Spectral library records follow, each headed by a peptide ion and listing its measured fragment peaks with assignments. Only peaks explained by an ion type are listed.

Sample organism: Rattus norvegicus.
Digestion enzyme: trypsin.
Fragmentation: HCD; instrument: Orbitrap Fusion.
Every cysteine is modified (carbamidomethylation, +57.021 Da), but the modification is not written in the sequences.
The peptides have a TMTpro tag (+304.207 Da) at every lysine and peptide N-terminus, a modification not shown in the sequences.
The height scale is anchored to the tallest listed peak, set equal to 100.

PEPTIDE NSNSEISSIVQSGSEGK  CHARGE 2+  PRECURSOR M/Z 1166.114
305.214 51 intact tag
391.263 11 a1
419.257 46 b1
451.320 45 y1
478.293 7 a2
506.289 21 b2
508.341 100 y2
619.373 8 y3-H2O
620.332 34 b3
637.384 19 y3
679.368 12 a4
707.364 21 b4
724.416 23 y4
781.437 53 y5
808.411 22 a5
818.394 5 b5-H2O
836.406 97 b5
850.456 6 y6-H2O
868.468 62 y6
921.496 13 a6
931.479 7 b6-H2O
948.486 5 y16-NH3++
949.490 61 b6
978.516 11 y7-H2O
979.500 22 y7-NH3
996.527 41 y7
1008.526 7 a7
1036.521 31 b7
1077.579 6 y8-H2O
1095.596 48 y8
1105.542 32 b8-H2O
1123.552 36 b8
1157.603 23 parent-NH3++
1218.627 26 b9-H2O
1236.637 35 b9
1295.712 10 y10
1335.705 27 b10
1382.744 24 y11
1463.761 11 b11
1495.831 6 y12
Match confidence: 0.99

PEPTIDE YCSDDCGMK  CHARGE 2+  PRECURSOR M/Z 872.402
305.214 100 intact tag
440.282 22 a1
451.319 68 y1
468.277 42 b1
582.358 10 y2
628.307 9 b2
639.381 28 y3
799.411 32 y4
830.365 25 b4
914.438 21 y5
945.392 24 b5
1116.495 10 y7
1162.445 12 b7
1293.483 16 b8
Match confidence: 0.99